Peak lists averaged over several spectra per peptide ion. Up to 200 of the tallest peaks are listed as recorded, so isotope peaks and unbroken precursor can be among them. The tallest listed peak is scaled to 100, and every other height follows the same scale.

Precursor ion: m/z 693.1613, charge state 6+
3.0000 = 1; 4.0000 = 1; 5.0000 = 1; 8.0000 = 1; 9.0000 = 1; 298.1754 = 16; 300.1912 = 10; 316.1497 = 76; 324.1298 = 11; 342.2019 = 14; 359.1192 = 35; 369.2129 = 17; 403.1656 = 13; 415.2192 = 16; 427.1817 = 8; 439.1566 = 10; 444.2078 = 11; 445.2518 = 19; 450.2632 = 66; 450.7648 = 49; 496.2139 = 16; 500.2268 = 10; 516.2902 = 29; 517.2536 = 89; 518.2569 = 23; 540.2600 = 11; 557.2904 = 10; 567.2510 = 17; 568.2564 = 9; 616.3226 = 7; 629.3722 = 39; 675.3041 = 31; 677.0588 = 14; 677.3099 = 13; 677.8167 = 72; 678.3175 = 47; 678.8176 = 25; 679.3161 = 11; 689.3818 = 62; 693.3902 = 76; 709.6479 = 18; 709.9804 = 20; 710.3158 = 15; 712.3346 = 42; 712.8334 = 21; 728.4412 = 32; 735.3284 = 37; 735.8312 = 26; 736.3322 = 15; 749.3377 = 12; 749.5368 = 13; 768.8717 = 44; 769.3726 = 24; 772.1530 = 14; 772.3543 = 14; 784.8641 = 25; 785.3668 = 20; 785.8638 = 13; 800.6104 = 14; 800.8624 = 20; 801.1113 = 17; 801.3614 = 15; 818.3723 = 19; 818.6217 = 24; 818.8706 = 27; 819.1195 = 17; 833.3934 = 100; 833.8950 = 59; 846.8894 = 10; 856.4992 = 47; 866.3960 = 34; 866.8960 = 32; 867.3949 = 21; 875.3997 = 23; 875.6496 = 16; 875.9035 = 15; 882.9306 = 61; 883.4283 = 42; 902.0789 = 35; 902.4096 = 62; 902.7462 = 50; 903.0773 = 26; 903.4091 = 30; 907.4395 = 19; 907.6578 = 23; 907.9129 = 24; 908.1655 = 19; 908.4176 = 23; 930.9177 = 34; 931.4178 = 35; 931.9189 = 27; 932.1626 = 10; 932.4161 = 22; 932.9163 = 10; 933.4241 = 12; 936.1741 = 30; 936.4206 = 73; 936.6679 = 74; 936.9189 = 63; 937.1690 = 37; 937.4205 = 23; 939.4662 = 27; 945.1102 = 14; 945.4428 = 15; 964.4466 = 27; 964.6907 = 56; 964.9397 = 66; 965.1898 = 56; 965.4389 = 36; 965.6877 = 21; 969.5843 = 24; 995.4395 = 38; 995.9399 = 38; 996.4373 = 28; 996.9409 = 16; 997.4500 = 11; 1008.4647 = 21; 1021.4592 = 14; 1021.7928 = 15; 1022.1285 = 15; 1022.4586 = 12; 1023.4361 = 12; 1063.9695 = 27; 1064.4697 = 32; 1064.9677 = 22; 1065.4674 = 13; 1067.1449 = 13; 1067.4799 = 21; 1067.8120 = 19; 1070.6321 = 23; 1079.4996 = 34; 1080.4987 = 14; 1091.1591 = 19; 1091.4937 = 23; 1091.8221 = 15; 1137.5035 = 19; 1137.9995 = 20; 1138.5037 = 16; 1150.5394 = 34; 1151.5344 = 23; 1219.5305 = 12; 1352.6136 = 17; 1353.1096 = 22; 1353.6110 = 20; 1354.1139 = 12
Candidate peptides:
#1 VSILDENIAHDDKPGLYFHEEYVDMC(cam)RGPHVPNMR - 0.90
Modified residues: carbamidomethylation on C26
Formula: C181H273N51O56S3
Explained intensity: 37%
Backbone bonds with an ion: 14 of 34
Species: Escherichia coli
Residues the ladder does not order: V1-I3, L4-A9, D11-K13, P14-Y17, M25-H30, P32-R35
Identified fragments: 517.25 = y4; 677.82 = y11 2+; 902.41 = y22 3+ isotope; 902.75 = y22 3+ 2nd isotope; 678.32 = y11 2+ isotope; 995.94 = y16 2+ isotope; 995.44 = y16 2+; 735.33 = y12 2+; 359.12 = int(DEN); 902.08 = y22 3+; 931.42 = y15 2+ isotope; 930.92 = y15 2+; 866.40 = y14 2+; 866.90 = y14 2+ isotope; 1064.47 = y17 2+ isotope; 996.44 = y16 2+ 2nd isotope; 931.92 = y15 2+ 2nd isotope; 1063.97 = y17 2+; 903.08 = y22 3+ 3rd isotope; 735.83 = y12 2+ isotope; 678.82 = y11 2+ 2nd isotope; 784.86 = y13 2+; 518.26 = y4 isotope; 932.42 = y15 2+ 3rd isotope; 1064.97 = y17 2+ 2nd isotope; 1353.11 = y22 2+ isotope; 867.39 = y14 2+ 2nd isotope; 1067.48 = y26 3+ isotope; 709.98 = y17 3+ isotope; 785.37 = y13 2+ isotope; 1138.00 = y18 2+ isotope; 1353.61 = y22 2+ 2nd isotope; 1067.81 = y26 3+ 2nd isotope; 1137.50 = y18 2+; 709.65 = y17 3+; 1352.61 = y22 2+; 496.21 = int(HDDK); 1138.50 = y18 2+ 2nd isotope; 996.94 = y16 2+ 3rd isotope; 736.33 = y12 2+ 2nd isotope; 710.32 = y17 3+ 2nd isotope; 1022.13 = y25 3+ 2nd isotope; 1021.79 = y25 3+ isotope; 342.20 = int(ILD); 1021.46 = y25 3+; 1065.47 = y17 2+ 3rd isotope; 1067.14 = y26 3+; 785.86 = y13 2+ 2nd isotope; 1022.46 = y25 3+ 3rd isotope; 1354.11 = y22 2+ 3rd isotope; 679.32 = y11 2+ 3rd isotope; 324.13 = int(AHD); 500.23 = y4-NH3; 439.16 = int(AHDD); 300.19 = b3; 616.32 = y5

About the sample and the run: Biological source: Escherichia coli. Fragmentation = HCD.